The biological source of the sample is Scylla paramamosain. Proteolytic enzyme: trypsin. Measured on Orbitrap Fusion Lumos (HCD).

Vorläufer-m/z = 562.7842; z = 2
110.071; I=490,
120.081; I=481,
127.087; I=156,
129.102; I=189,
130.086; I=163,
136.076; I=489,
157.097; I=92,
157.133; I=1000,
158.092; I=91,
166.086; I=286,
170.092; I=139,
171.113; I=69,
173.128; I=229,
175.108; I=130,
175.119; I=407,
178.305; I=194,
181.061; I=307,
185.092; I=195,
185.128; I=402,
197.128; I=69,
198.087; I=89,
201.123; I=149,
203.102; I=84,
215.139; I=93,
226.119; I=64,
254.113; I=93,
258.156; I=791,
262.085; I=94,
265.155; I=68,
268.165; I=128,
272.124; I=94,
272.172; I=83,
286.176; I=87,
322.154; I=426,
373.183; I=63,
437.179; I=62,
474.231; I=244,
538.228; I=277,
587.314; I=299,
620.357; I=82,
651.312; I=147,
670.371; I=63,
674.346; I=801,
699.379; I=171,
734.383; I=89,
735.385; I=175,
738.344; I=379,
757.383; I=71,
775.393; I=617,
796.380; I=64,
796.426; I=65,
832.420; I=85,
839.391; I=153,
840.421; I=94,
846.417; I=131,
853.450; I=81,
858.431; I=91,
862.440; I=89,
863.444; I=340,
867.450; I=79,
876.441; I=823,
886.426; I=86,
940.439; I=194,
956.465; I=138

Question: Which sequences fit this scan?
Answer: ALTTSLTDM(ox)R
Assignment confidence: 0.99

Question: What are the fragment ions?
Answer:
a(2): 157.133
y(1)-NH3: 158.092
y(1): 175.119
b(2): 185.128
y(2)-CH4SO: 258.156
b(3)-H2O: 268.165
b(3): 286.176
y(2): 322.154
y(3)-CH4SO: 373.183
y(3): 437.179
y(4)-CH4SO: 474.231
y(4): 538.228
y(5)-CH4SO: 587.314
y(5): 651.312
b(7)-H2O: 670.371
y(6)-CH4SO: 674.346
y(6): 738.344
y(7)-CH4SO: 775.393
y(7): 839.391
y(8)-CH4SO: 876.441
y(8): 940.439

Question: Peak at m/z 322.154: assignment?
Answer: The peak at m/z 322.154 is y(2): the last 2 residues (MR), charge 1+.